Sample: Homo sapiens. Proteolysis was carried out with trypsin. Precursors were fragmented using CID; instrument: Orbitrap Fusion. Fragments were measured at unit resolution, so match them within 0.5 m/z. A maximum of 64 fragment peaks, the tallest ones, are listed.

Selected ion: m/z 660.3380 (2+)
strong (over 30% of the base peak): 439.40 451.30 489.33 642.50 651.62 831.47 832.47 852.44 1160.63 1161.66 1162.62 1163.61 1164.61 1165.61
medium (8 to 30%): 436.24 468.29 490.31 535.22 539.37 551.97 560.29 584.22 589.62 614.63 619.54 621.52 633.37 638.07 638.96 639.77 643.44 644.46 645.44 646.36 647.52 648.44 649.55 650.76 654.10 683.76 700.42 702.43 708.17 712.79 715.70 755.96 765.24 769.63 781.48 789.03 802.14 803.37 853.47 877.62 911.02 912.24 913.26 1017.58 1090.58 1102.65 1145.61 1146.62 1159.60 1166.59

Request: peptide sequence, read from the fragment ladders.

The neutral mass of the precursor (m/z 660.3380, 2+) is 1318.661 Da.

y ladder from the C-terminus, baseline water + proton = 19.018:
y 489.33: +470.31 = a stretch that the mass alone does not identify
y 781.48: +292.15 = a gap, perhaps E + Y
y 852.44: +70.96 = A
From the final y ion to the full peptide (MH+): 467.23 = Y with the terminal +304.21

b ladder from the N-terminus, baseline proton = 1.007:
b1 468.29: +467.28 = Y with the terminal +304.21
b2 539.37: +71.08 = A
b3 702.43: +163.06 = Y
b4 831.47: +129.04 = E
b5 1017.58: +186.11 = W
b6 1145.61: +128.03 = Q
Between the last b ion and the whole peptide (MH+ - H2O): 156.05 = R

The matching peptide is (tmtpro)-YAYEWQR; 1318.663 Da is its calculated mass.

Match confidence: 0.98
Matched peaks: b1 = 468.29, y3 = 489.33, y3 13C = 490.31, b2 = 539.37, precursor-H2O++ = 651.62, b3 = 702.43, y5 = 781.48, b4 = 831.47, b4 13C = 832.47, y6 = 852.44, y6 13C = 853.47, b5 = 1017.58, b6 = 1145.61, b6 13C = 1146.62